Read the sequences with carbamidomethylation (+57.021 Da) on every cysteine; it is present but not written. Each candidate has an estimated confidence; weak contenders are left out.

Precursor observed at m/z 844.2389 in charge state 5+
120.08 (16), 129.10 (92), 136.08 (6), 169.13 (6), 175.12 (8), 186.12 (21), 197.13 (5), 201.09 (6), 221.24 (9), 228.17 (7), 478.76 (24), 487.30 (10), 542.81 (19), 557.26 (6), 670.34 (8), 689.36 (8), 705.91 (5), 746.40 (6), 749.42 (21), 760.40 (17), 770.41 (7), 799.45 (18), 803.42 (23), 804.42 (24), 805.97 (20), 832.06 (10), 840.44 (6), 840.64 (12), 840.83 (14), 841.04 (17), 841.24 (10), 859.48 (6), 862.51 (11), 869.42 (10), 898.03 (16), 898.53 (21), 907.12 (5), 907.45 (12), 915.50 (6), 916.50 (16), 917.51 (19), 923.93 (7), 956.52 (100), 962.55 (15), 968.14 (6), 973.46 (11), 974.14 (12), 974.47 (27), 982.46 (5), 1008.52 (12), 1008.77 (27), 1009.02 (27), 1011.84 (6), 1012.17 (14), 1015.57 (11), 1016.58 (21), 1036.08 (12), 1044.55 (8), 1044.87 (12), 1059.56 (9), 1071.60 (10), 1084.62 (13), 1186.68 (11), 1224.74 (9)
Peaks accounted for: 175.12 -> y1 | 487.30 -> y4 | 689.36 -> y6 | 760.40 -> y7 | 956.52 -> y9 | 478.76 -> y9²⁺ | 1084.62 -> y10 | 542.81 -> y10²⁺ | 705.91 -> y13²⁺ | 749.42 -> y14²⁺ | 805.97 -> y15²⁺ | 862.51 -> y16²⁺ | 898.03 -> y17²⁺ | 962.55 -> y18²⁺ | 1036.08 -> y19²⁺ | 1071.60 -> y20²⁺ | 915.50 -> y25³⁺ | 186.12 -> b2 | 973.46 -> b10 | 869.42 -> b24³⁺ | 907.12 -> b25³⁺ | 974.14 -> b27³⁺ | 1011.84 -> b28³⁺ | 840.44 -> prec-H2O⁵⁺ | 840.64 -> prec-NH3⁵⁺ | 169.13 -> internal PV-CO | 197.13 -> internal PV | 201.09 -> internal EA | 228.17 -> internal VK | 120.08 -> imm F | 840.83 -> prec-NH3⁵⁺ 13C | 841.04 -> prec-NH3⁵⁺ 13C2 | 841.24 -> prec-NH3⁵⁺ 13C3 | 898.53 -> y17²⁺ 13C | 907.45 -> b25³⁺ 13C | 974.47 -> b27³⁺ 13C | 1012.17 -> b28³⁺ 13C
Best candidate: GKGGTQVDTEIEEKDEETKAFEALLSNIVKPVASDIQAR with an M+1 precursor
Confidence: 0.90
Not ruled out: nothing close
Modifications: none | Formula: C181H299N49O66 | Calculated mass: 4215.1547 Da | Matched intensity: 57% | Cleavages seen: 19 of 38 | Source protein: Fibronectin type-III domain-containing protein 3A (FNDC3A, Q9Y2H6) | Location: 242-280 | Organism: Homo sapiens | Precursor neutral mass: 4216.158 Da (M+1 peak) | Order not shown by the fragments: G1-K2, G3-E10, I11-K14, D15-K19, P31-V32, S34-D35, I36-A38

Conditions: Species of origin: Homo sapiens. Experimental condition: material: kidney tissue; method: LC-MS/MS, Q Exactive HF. The protein sample was treated with trypsin for digestion. Ion dissociation was performed by HCD.